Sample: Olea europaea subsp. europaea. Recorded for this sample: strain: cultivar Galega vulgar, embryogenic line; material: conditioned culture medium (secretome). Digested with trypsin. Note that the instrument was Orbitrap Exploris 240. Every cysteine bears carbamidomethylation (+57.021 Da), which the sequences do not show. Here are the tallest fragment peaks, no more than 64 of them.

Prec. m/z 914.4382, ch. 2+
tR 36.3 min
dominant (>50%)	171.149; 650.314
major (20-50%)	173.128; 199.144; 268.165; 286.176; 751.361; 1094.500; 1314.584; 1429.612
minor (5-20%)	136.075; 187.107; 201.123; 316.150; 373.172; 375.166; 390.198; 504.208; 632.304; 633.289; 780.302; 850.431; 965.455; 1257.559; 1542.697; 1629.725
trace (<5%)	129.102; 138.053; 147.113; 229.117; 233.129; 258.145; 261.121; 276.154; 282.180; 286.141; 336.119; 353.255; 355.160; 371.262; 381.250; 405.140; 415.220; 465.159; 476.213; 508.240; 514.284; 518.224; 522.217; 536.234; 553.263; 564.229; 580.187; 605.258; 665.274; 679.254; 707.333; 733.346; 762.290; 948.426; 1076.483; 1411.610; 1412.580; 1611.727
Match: VVSIDGYEDVTPYNEK 99%
Formula: C81H122N18O30 | Theoretical neutral mass: 1826.8574 Da | Protein's organism: Olea europaea | Observed mass: 1826.862 Da | Order not shown by the fragments: none
Marked peaks:
m/z 650.314: y_5
m/z 171.149: a_2
m/z 199.144: b_2
m/z 1429.612: y_12
m/z 751.361: y_6
m/z 268.165: b_3-H2O
m/z 173.128: internal SI-CO
m/z 286.176: b_3
m/z 1314.584: y_11
m/z 1094.500: y_9
m/z 1629.725: y_14
m/z 965.455: y_8
m/z 390.198: y_3
m/z 316.150: internal SID
m/z 850.431: y_7
m/z 201.123: internal SI
m/z 504.208: internal PYNE
m/z 633.289: y_5-NH3
m/z 136.075: immonium Y
m/z 1257.559: y_10
m/z 375.166: internal PYN
m/z 373.172: y_3-NH3
m/z 632.304: y_5-H2O
m/z 187.107: internal VS
m/z 1542.697: y_13
m/z 336.119: internal DGY
m/z 147.113: y_1
m/z 381.250: b_4-H2O
m/z 553.263: y_4
m/z 1076.483: y_9-H2O
m/z 465.159: internal DGYE
m/z 733.346: y_6-H2O
m/z 476.213: internal TPYN
m/z 536.234: y_4-NH3
m/z 276.154: y_2
m/z 415.220: internal VSID
m/z 258.145: y_2-H2O
m/z 1411.610: y_12-H2O
m/z 233.129: internal PY-CO
m/z 129.102: y_1-H2O
m/z 229.117: internal ID
m/z 514.284: b_5
m/z 286.141: internal IDG
m/z 948.426: y_8-NH3
m/z 1611.727: y_14-H2O
m/z 1412.580: y_12-NH3
m/z 261.121: internal PY